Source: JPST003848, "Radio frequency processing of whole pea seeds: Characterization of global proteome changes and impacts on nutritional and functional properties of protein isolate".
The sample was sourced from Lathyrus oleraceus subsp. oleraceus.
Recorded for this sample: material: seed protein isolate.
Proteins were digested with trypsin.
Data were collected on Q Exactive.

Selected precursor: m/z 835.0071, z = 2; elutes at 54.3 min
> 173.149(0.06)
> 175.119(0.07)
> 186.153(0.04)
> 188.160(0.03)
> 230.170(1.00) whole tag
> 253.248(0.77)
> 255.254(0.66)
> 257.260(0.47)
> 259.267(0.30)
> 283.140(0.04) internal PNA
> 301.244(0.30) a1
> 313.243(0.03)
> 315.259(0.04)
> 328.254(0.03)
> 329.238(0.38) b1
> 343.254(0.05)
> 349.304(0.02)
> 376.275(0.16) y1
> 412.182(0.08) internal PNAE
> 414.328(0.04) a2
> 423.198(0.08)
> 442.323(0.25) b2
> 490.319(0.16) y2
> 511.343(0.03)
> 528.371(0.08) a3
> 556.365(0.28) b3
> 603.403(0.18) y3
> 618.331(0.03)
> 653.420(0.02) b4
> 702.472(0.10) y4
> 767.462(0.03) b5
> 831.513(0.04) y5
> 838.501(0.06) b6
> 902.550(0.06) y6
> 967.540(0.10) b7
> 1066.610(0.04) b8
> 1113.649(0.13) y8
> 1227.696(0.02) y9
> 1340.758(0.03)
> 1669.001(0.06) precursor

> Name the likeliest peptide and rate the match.
(+229.16)-VLNPNAEVLNK(+229.16) (99%)